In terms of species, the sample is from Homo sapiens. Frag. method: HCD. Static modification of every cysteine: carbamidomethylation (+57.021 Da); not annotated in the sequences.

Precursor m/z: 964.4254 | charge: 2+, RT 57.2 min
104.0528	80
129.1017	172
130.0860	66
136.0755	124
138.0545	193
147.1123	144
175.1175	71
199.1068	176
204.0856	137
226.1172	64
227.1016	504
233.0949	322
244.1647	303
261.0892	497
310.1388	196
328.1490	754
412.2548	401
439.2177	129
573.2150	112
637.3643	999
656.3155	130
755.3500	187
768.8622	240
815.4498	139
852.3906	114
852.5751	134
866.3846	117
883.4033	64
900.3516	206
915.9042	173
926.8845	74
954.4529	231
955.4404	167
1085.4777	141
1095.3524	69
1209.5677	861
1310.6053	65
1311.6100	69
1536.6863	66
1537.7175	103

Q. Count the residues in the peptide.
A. It contains 18 residues.

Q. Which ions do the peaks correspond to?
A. {"147.1123": "y1", "244.1647": "y2", "412.2548": "y4", "637.3643": "y6", "954.4529": "y9", "1209.5677": "y12", "1310.6053": "y13", "768.8622": "y15²⁺", "261.0892": "b2", "129.1017": "y1-H2O", "130.0860": "y1-NH3", "233.0949": "a2", "199.1068": "int TP", "226.1172": "int PQ", "227.1016": "int PE", "310.1388": "int PET-H2O", "328.1490": "int PET", "573.2150": "int PTGDSD", "104.0528": "M immonium", "1311.6100": "y13 13C"}

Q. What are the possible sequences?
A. EMMPETPTGDSDPQPAPK (0.99)

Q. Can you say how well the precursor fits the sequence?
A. Compared with the calculated m/z (964.4242), the error amounts to +1.2 ppm.

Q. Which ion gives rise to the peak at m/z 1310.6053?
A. m/z 1310.6053 corresponds to y13, i.e. the last 13 residues (TPTGDSDPQPAPK), charge 1+.

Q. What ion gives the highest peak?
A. The peak at m/z 637.3643 is assigned to y6, which represents the last 6 residues (PQPAPK), charge 1+.